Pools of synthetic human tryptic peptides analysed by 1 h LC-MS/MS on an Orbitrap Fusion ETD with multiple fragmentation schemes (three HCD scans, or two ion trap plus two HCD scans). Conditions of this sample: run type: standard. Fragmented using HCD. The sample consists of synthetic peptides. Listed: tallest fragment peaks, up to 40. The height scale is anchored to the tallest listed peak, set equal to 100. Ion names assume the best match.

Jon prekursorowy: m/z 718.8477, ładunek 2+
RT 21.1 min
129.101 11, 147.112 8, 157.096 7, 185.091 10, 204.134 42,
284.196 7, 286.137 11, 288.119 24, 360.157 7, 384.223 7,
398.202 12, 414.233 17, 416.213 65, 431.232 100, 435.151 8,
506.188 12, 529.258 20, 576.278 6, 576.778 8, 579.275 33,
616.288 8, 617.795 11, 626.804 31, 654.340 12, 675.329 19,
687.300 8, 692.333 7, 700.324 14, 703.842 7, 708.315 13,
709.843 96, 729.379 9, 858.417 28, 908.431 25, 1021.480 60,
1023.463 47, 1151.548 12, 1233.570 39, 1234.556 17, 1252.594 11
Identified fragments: y1-18 = 129.101 | y1 = 147.112 | a2 = 157.096 | b2 = 185.091 | y2 = 204.134 | b3 = 286.137 | y4-18 = 398.202 | b4 = 414.233 | y4 = 416.213 | b5 = 529.258 | y10^2+ = 576.278 | y10^2+ 13C = 576.778 | y5 = 579.275 | b6 = 616.288 | y11-18^2+ = 617.795 | y11^2+ = 626.804 | y12^2+ = 675.329 | y6 = 708.315 | prec-18^2+ = 709.843 | b7 = 729.379 | b8 = 858.417 | y8 = 908.431 | b9 = 1021.480 | y9 = 1023.463 | y10 = 1151.548 | b11 = 1233.570 | y11 = 1252.594
Candidates, best first: {"SPTKDSLEYPDGK": 0.99}
Modifications: none; Elemental formula: C62H97N15O24; Calculated monoisotopic mass: 1435.6831 Da; Precursor error: -1.6 ppm; Neutral mass: 1435.681 Da